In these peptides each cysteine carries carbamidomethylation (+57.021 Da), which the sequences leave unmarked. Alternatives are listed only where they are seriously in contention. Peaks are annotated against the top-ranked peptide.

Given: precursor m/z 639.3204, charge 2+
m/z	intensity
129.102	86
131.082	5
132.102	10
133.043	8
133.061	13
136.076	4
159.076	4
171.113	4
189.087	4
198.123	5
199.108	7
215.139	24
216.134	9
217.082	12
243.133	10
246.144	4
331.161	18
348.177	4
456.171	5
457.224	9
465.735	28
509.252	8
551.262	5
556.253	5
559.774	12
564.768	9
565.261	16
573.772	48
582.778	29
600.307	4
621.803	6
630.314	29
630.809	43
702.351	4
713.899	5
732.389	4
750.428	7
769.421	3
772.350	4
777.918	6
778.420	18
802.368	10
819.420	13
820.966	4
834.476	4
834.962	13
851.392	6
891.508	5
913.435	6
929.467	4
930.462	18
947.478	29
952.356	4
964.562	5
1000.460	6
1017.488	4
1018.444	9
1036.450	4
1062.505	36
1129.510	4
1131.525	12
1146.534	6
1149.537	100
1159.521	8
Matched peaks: {"y1 +L": 132.102, "y3 +SE": 348.177, "y6 +RLD": 732.389, "y7 +S": 819.420, "y8 +Q": 947.478, "y9 +D": 1062.505, "y10 +S": 1149.537, "b2 +KS": 216.134, "b3 +D": 331.161, "b6 +QSR": 702.351, "b8 +LD": 930.462, "b8 2+": 465.735, "b9 +S": 1017.488, "b9 2+": 509.252, "b10 +E": 1146.534, "b10 2+": 573.772, "y2-H2O": 243.133, "y8-H2O": 929.467, "y10-H2O": 1131.525, "b2-H2O": 198.123, "b2-NH3": 199.108, "b8-NH3": 913.435, "b8-NH3 2+": 457.224, "b9-NH3": 1000.460, "b10-NH3": 1129.510, "b10-H2O 2+": 564.768, "b10-NH3 2+": 565.261, "precursor-H2O 2+": 630.314, "precursor-NH3 2+": 630.809, "int SE-CO": 189.087, "int SE": 217.082}
Putative IDs:
  KSDQSRLDSEL, 99%
Modified residues: none; Chemical formula: C51H88N16O22; Precursor mass error: +0.3 ppm; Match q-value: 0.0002; Precursor neutral mass: 1276.626 Da

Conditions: Source species: Homo sapiens. Conditions of this sample: strain: HEK 293T; extract: chymotrypsin digest. Digested with chymotrypsin. Mass spectrometer: Q Exactive. Fragmentation method: HCD.